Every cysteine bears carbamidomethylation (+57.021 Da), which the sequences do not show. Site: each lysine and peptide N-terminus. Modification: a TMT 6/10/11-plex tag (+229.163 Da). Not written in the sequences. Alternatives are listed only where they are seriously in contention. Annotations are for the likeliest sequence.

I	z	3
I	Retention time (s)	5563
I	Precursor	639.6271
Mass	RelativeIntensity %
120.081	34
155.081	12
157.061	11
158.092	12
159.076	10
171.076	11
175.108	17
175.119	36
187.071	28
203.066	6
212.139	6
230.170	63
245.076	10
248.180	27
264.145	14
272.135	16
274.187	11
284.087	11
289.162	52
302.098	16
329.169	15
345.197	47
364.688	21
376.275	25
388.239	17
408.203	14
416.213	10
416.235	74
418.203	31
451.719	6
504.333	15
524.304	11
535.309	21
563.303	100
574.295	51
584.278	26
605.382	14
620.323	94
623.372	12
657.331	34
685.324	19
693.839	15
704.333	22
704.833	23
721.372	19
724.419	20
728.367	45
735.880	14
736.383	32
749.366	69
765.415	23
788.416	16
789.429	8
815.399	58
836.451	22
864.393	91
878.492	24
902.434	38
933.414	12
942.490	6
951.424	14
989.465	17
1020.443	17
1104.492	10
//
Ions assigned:
175.119,y1
289.162,y2
418.203,y3
574.295,y5
345.197,b1
416.235,b2
563.303,b3
620.323,b4
749.366,b5
864.393,b6
951.424,b7
158.092,y1-NH3
272.135,y2-NH3
657.331,y6-CH4SO
728.367,y7-CH4SO
815.399,y8-CH4SO
902.434,y9-CH4SO
989.465,y10-CH4SO
1104.492,y11-CH4SO
933.414,b7-H2O
1020.443,b8-H2O
388.239,a2
535.309,a3
721.372,a5
159.076,internal-SA
187.071,internal-GE
203.066,internal-DS
245.076,internal-ED
284.087,internal-GED-H2O
302.098,internal-GED
120.081,imm(F)
230.170,whole tag
Ranking:
1. DAFGEDSSSAM[+15.9949]GVENR | 0.90
Mods: oxidation on M11; Elemental formula: C74[13C]4H122N21[15N]O32S; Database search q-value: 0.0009; Protein's organism: Homo sapiens

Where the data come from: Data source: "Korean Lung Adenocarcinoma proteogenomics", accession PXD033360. The sample was taken from Homo sapiens. Conditions of this sample: material: lung tissue; clinical group: never-smoker lung adenocarcinoma without EGFR or ALK alteration; extract: tryptic peptides, high-pH reversed-phase fraction, global proteome; fraction: 8. The proteins had been digested by trypsin. Spectra were acquired by HCD fragmentation; the instrument was Q Exactive.